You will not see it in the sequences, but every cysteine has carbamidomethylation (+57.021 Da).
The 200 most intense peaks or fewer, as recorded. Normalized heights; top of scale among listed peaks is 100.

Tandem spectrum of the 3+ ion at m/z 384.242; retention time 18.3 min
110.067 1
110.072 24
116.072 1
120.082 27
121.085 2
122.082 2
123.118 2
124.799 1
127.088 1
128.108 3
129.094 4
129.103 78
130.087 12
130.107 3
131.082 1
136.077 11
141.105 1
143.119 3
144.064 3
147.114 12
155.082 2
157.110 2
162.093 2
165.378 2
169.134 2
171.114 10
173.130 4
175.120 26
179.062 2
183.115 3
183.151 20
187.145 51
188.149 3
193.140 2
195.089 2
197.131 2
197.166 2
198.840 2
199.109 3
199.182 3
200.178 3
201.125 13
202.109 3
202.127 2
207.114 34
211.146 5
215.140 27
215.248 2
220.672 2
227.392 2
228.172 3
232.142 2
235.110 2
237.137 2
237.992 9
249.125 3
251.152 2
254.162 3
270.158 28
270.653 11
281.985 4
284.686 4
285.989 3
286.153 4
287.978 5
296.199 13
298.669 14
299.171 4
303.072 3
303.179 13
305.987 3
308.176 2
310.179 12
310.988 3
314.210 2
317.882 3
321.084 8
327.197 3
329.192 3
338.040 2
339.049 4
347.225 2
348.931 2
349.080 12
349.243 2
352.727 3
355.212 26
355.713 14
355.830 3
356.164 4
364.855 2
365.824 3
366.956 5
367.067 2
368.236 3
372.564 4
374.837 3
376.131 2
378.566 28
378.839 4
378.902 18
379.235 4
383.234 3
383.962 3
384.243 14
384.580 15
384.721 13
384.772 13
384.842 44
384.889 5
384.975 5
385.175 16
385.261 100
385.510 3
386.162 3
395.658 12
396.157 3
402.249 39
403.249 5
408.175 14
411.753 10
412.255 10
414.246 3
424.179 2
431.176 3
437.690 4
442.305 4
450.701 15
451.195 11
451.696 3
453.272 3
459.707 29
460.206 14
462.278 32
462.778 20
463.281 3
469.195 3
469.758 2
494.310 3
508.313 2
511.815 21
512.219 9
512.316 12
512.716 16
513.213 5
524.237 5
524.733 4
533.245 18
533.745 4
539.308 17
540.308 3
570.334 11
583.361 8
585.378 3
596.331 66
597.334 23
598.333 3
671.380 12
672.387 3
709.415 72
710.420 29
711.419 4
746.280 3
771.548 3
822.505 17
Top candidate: KVTLIRHQR
Reliability: 90%
Elemental formula: C50H91N19O12; Theoretical neutral mass: 1149.7095 Da; Intensity explained: 34%; Cleavages seen: 7 of 8; Protein: Zinc finger protein 169 (ZNF169, Q14929); Species: Homo sapiens; Precursor neutral mass: 1149.704 Da; Order taken from the database: R6-H7
Assigned peaks: y1+ at 175.120; y2+ at 303.179; y4+ at 596.331; y4++ at 298.669; y5+ at 709.415; y5++ at 355.212; y6+ at 822.505; y6++ at 411.753; y7++ at 462.278; y8++ at 511.815; b2+ at 228.172; b4+ at 442.305; y1-H2O+ at 157.110; y2-NH3+ at 286.153; y7-H2O++ at 453.272; b2-NH3+ at 211.146; a2+ at 200.178; parent-NH3+++ at 378.566; parent+++ at 384.243; imm(H) at 110.072; y4++ isotope at 299.171; y5++ isotope at 355.713; parent-NH3+++ isotope at 378.902; parent-NH3+++ 2nd isotope at 379.235; parent+++ isotope at 384.580; y6++ isotope at 412.255; y7++ isotope at 462.778; y7++ 2nd isotope at 463.281; y8++ isotope at 512.316; y4+ isotope at 597.334; y4+ 2nd isotope at 598.333; y5+ isotope at 710.420; y5+ 2nd isotope at 711.419

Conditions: Species: Homo sapiens. Peptide fragmentation: HCD.